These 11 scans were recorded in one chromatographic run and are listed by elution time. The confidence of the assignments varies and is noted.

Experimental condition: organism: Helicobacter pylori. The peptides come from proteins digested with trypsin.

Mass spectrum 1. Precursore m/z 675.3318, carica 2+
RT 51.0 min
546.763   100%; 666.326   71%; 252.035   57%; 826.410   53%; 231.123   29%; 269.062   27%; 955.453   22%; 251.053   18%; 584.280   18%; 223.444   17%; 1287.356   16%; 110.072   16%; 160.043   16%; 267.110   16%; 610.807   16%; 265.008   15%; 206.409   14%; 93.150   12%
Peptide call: EKHELETH[Carbamidomethyl]NR
Probability correct: 0.70
Next best: anything else, probability 0.30
Neutral mass: 1348.649 Da
Peak assignments: 546.763 = y8^2+, 666.326 = prec-H2O^2+, 826.410 = y6, 955.453 = y7, 584.280 = y4, 110.072 = imm(H), 610.807 = y9^2+

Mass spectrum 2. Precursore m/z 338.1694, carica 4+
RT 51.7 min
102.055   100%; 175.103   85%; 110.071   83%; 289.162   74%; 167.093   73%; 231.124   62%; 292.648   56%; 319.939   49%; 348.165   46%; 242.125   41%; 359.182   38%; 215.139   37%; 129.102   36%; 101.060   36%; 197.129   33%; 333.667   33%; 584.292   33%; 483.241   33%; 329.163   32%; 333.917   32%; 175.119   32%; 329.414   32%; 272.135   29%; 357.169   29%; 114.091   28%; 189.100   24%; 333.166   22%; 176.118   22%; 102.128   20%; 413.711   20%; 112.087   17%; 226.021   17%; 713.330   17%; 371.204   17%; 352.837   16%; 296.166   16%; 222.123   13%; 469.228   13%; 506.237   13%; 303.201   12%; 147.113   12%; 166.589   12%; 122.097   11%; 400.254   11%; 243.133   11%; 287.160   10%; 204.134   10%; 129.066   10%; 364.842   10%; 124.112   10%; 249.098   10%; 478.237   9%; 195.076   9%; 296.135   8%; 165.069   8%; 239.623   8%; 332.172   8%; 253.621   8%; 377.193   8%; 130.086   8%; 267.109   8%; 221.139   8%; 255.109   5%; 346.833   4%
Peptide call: EKHELETH[Carbamidomethyl]NR
Probability correct: 0.90
Cleavages seen: 8 of 9
Source protein: Large ribosomal subunit protein uL6 (rplF, P56034)
Species: Helicobacter pylori
Neutral mass: 1348.648 Da
Peak assignments: 102.055 = a1, 110.071 = imm(H), 289.162 = y2, 292.648 = y4^2+, 348.165 = y5-H2O^2+, 242.125 = y3^2+, 215.139 = EL-CO internal, 333.667 = prec-H2O^4+, 584.292 = y4, 483.241 = y3, 333.917 = prec-H2O^4+ isotope, 175.119 = y1, 272.135 = y2-NH3, 357.169 = y5^2+, 189.100 = b3-H2O^2+, 413.711 = y6^2+, 112.087 = imm(R-NH3), 713.330 = y5, 469.228 = y7-H2O^2+, 506.237 = b4-H2O, 243.133 = EL internal, 364.842 = y8^3+, 249.098 = HE-H2O internal, 478.237 = y7^2+, 296.135 = TH[Carbamidomethyl] internal, 253.621 = b4-H2O^2+, 377.193 = b3-H2O, 267.109 = HE internal

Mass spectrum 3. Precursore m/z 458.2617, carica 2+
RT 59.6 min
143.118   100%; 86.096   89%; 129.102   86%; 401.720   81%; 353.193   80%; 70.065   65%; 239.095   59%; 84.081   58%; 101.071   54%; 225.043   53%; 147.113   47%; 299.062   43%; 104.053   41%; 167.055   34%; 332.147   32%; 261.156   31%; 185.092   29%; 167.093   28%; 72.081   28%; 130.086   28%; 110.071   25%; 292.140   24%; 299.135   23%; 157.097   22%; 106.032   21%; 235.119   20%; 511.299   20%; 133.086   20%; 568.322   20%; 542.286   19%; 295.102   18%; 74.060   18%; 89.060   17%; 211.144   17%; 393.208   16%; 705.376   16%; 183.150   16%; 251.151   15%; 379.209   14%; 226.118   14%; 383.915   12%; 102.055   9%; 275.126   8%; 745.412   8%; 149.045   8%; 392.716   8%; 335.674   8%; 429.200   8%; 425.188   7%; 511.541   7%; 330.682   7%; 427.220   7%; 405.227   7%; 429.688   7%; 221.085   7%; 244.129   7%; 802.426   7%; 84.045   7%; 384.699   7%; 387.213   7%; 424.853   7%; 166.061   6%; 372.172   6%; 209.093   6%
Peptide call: LPH[Carbamidomethyl]HINK
Probability correct: 0.70
Next best: anything else, probability 0.30
Neutral mass: 914.509 Da
Peak assignments: 86.096 = imm(L/I), 129.102 = y1-H2O, 401.720 = y6^2+, 353.193 = y5^2+, 70.065 = imm(P), 84.081 = imm(K-NH3), 147.113 = y1, 261.156 = y2, 130.086 = y1-NH3, 110.071 = imm(H), 511.299 = y4, 542.286 = b4, 211.144 = b2, 393.208 = y6-NH3^2+, 705.376 = y5, 183.150 = a2, 429.200 = PH[Carbamidomethyl]H internal, 405.227 = b3, 244.129 = y2-NH3, 802.426 = y6, 387.213 = b3-H2O

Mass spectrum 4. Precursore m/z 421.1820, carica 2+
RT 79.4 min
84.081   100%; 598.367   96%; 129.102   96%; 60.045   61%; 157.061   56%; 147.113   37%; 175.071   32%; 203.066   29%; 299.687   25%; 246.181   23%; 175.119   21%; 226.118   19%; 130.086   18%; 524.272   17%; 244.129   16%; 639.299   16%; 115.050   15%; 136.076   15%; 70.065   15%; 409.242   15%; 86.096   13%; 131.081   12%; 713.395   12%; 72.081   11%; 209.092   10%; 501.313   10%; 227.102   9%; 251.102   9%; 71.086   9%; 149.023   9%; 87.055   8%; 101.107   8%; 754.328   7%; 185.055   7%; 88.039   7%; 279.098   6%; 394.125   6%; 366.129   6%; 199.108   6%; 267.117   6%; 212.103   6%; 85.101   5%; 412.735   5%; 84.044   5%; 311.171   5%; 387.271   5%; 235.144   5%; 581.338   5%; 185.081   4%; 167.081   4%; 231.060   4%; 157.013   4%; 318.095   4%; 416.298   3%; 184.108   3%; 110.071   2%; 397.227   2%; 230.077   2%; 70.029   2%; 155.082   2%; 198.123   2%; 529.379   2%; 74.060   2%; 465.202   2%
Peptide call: SDDN[Deamidated]YVK
Probability correct: 0.99
Cleavages seen: 6 of 6
Source protein: Urease subunit alpha (ureA, P14916)
Species: Helicobacter pylori
Neutral mass: 840.349 Da
Peak assignments: 84.081 = imm(K-NH3), 129.102 = y1-H2O, 60.045 = a1, 147.113 = y1, 175.071 = a2, 203.066 = b2, 246.181 = y2, 130.086 = y1-NH3, 524.272 = y4, 639.299 = y5, 136.076 = imm(Y), 409.242 = y3, 72.081 = imm(V), 101.107 = imm(K), 754.328 = y6, 185.055 = b2-H2O, 88.039 = imm(D), 394.125 = DN[Deamidated]Y internal, 318.095 = b3

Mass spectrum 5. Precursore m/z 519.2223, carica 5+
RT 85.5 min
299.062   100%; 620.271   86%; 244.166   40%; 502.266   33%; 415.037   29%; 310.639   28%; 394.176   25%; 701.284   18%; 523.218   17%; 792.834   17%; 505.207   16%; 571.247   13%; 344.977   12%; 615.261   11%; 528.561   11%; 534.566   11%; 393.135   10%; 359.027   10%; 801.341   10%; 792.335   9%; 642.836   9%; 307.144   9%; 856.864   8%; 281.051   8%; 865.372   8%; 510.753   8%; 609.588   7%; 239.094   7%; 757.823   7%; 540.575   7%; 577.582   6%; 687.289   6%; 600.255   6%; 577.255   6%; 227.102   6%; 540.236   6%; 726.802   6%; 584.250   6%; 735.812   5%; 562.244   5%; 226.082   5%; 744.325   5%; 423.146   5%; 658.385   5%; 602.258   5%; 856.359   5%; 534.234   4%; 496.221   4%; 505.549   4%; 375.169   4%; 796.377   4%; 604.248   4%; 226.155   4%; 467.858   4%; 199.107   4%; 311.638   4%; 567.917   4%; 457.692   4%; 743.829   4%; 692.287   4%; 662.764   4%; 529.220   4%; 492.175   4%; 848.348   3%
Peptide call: MKDEHNQEHDHLSQNEPESC[Carbamidomethyl]K
Probability correct: 0.75
Next best: anything else, probability 0.25
Neutral mass: 2591.075 Da
Peak assignments: 620.271 = y5, 310.639 = y5^2+, 394.176 = y3, 701.284 = b11^2+, 523.218 = y4, 792.834 = b13-NH3^2+, 505.207 = y4-H2O, 615.261 = b15^3+, 534.566 = b13^3+, 801.341 = b13^2+, 792.335 = b13-H2O^2+, 307.144 = y2, 856.864 = b14-NH3^2+, 865.372 = b14^2+, 757.823 = b12^2+, 577.255 = b14^3+, 227.102 = EP internal, 602.258 = y5-H2O, 856.359 = b14-H2O^2+, 505.549 = b12^3+, 375.169 = b3, 467.858 = b11^3+, 199.107 = EP-CO internal, 692.287 = b11-H2O^2+

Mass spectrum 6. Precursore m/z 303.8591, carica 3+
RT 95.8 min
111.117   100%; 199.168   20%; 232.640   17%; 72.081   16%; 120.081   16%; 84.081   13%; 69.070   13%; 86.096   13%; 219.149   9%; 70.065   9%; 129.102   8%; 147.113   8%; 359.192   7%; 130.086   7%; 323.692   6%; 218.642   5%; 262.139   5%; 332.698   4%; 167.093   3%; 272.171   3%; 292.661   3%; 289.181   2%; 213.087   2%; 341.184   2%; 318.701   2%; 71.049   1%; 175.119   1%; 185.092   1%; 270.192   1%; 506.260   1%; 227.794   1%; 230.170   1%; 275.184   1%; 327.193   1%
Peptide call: RLH[Carbamidomethyl]LSVK
Probability correct: 0.85
Next best: [Carbamidomethyl]-RLHLSVK, probability 0.05
Positional isomers that this scan does not fully resolve.
Cleavages seen: 5 of 6
Source protein: Nucleoside diphosphate kinase (ndk, P56075)
Species: Helicobacter pylori
Neutral mass: 908.555 Da
Peak assignments (top candidate): 232.640 = b3^2+, 72.081 = imm(V), 84.081 = imm(K-NH3), 86.096 = imm(L/I), 129.102 = y1-H2O, 147.113 = y1, 130.086 = y1-NH3, 323.692 = b5-H2O^2+, 332.698 = b5^2+, 289.181 = b4^2+, 270.192 = b2

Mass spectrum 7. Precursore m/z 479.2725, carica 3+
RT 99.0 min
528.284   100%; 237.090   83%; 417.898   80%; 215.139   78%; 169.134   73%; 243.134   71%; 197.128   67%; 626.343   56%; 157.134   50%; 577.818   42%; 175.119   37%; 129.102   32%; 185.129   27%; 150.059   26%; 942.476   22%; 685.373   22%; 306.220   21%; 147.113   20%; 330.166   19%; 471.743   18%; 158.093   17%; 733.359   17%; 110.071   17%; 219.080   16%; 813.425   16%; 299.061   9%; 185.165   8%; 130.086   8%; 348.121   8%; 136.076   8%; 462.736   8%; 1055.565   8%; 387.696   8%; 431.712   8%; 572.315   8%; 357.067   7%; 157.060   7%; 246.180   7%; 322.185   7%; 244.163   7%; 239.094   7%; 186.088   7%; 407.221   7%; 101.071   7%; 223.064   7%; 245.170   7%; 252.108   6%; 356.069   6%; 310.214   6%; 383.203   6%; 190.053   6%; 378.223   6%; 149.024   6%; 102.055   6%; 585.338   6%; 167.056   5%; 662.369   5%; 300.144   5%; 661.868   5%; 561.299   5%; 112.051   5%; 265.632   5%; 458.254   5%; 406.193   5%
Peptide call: IAPVIEQTSH[Carbamidomethyl]KR
Probability correct: 0.50
Next best: IAPVIEQTSHK[Carbamidomethyl]R, probability 0.20; anything else, probability 0.30
Positional isomers that this scan does not fully resolve.
Neutral mass: 1434.796 Da
Peak assignments (top candidate): 528.284 = y8^2+, 417.898 = y10^3+, 626.343 = y10^2+, 157.134 = a2, 577.818 = y9^2+, 175.119 = y1, 185.129 = b2, 942.476 = y7, 685.373 = y5, 471.743 = y7^2+, 158.093 = y1-NH3, 110.071 = imm(H), 462.736 = y7-H2O^2+, 1055.565 = y8, 407.221 = y6^2+, 101.071 = imm(Q), 310.214 = PVI internal, 102.055 = imm(E), 662.369 = y11^2+ isotope, 661.868 = y11^2+

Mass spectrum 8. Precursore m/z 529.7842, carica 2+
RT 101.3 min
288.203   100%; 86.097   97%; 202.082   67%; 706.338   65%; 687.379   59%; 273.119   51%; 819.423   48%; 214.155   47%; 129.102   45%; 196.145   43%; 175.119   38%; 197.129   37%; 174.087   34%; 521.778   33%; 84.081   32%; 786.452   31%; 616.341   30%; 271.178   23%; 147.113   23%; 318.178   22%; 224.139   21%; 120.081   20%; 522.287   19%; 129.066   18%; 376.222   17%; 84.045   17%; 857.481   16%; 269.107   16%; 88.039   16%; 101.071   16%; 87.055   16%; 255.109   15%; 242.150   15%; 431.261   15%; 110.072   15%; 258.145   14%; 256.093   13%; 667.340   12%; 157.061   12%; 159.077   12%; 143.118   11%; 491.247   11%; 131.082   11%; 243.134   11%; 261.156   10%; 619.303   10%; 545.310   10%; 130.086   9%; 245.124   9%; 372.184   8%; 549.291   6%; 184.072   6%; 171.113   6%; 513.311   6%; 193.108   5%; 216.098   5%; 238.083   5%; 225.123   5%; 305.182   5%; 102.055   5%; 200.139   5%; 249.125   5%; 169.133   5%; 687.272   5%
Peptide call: NSAVAANIGNK
Probability correct: 0.99
Cleavages seen: 9 of 10
Neutral mass: 1057.554 Da
Peak assignments: 86.097 = imm(L/I), 202.082 = b2, 687.379 = y7, 273.119 = b3, 129.102 = y1-H2O, 174.087 = a2, 84.081 = imm(K-NH3), 786.452 = y8, 616.341 = y6, 147.113 = y1, 318.178 = y3, 857.481 = y9, 87.055 = a1, 255.109 = b3-H2O, 242.150 = AVA internal, 431.261 = y4, 258.145 = SAV internal, 256.093 = b3-NH3, 261.156 = y2, 545.310 = y5, 130.086 = y1-NH3, 245.124 = a3, 372.184 = b4, 184.072 = b2-H2O

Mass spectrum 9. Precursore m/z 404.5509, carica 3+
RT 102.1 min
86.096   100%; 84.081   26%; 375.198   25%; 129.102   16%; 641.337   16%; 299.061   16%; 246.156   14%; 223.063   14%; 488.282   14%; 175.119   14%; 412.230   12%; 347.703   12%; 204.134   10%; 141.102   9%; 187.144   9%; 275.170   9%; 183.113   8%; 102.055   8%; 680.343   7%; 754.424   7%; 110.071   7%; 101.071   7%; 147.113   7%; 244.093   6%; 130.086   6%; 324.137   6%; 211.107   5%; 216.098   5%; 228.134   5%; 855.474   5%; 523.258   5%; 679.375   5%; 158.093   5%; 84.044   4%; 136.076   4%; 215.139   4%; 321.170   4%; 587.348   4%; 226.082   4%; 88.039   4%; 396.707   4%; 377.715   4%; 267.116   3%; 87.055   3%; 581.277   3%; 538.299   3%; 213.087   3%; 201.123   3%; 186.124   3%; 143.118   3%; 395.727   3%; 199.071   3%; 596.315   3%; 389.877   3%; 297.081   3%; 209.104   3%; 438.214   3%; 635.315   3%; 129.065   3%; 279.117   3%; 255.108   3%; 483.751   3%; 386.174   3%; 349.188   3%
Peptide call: LNETLTQH[Carbamidomethyl]AK
Probability correct: 0.60
Next best: anything else, probability 0.40
Neutral mass: 1210.631 Da
Peak assignments: 86.096 = imm(L/I), 84.081 = imm(K-NH3), 129.102 = y1-H2O, 641.337 = y5, 412.230 = y3, 102.055 = imm(E), 754.424 = y6, 110.071 = imm(H), 101.071 = imm(Q), 147.113 = y1, 130.086 = y1-NH3, 211.107 = b2-NH3, 228.134 = b2, 855.474 = y7, 523.258 = y4-NH3, 84.044 = imm(E-H2O), 321.170 = y5^2+, 377.715 = y6^2+, 87.055 = imm(N), 201.123 = y2-NH3, 483.751 = y8-H2O^2+

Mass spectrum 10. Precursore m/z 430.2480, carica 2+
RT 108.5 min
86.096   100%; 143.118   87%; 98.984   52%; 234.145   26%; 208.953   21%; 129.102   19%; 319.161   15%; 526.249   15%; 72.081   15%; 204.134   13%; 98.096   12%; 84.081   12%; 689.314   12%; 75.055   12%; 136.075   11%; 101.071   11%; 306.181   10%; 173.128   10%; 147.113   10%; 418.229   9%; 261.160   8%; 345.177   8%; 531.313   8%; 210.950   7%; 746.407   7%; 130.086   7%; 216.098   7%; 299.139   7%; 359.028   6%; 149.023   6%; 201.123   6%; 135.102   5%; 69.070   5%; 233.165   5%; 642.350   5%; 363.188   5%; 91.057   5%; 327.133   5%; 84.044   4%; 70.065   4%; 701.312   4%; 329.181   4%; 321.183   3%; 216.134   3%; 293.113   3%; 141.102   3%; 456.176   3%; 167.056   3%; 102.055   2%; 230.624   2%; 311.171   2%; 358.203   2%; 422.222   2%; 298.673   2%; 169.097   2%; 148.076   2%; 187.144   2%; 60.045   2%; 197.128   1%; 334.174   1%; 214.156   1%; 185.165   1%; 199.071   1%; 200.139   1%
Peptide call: ISQLVD[Carbamidomethyl]K
Probability correct: 0.75
Next best: anything else, probability 0.25
Neutral mass: 858.481 Da
Peak assignments: 86.096 = imm(L/I), 129.102 = y1-H2O, 319.161 = y2, 72.081 = imm(V), 84.081 = imm(K-NH3), 101.071 = imm(Q), 173.128 = a2, 147.113 = y1, 418.229 = y3, 531.313 = y4, 746.407 = y6, 130.086 = y1-NH3, 201.123 = b2, 642.350 = y5-NH3, 84.044 = imm(Q-NH3), 329.181 = b3, 321.183 = y5-H2O^2+, 311.171 = b3-H2O, 60.045 = imm(S)

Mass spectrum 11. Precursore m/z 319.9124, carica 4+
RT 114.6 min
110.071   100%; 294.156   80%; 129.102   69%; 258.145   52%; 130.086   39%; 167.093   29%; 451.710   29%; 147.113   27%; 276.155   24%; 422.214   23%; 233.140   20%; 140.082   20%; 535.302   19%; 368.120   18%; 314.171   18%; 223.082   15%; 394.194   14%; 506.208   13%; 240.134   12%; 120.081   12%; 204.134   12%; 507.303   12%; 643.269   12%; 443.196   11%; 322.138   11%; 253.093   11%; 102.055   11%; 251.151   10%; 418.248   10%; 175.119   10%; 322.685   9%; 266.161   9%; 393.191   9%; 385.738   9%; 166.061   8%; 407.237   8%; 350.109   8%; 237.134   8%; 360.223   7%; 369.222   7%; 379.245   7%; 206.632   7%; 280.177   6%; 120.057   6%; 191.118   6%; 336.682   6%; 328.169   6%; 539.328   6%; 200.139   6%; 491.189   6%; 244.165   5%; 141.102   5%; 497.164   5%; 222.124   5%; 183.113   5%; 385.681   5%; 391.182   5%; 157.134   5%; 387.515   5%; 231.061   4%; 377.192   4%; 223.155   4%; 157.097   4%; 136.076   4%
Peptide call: [Carbamidomethyl]-VHLNLHDDEK
Probability correct: 0.55
Next best: VH[Carbamidomethyl]LNLHDDEK, probability 0.15; anything else, probability 0.30
Positional isomers that this scan does not fully resolve.
Neutral mass: 1275.620 Da
Peak assignments (top candidate): 110.071 = imm(H), 294.156 = b2, 129.102 = a1, 258.145 = y2-H2O, 130.086 = y1-NH3, 147.113 = y1, 276.155 = y2, 368.120 = HDD internal, 506.208 = y4, 643.269 = y5, 322.138 = y5^2+, 253.093 = HD internal, 102.055 = imm(E), 251.151 = HL internal, 266.161 = a2, 407.237 = b3, 379.245 = a3, 497.164 = HDDE internal, 391.182 = y3, 231.061 = DD internal, 223.155 = HL-CO internal, 157.097 = b1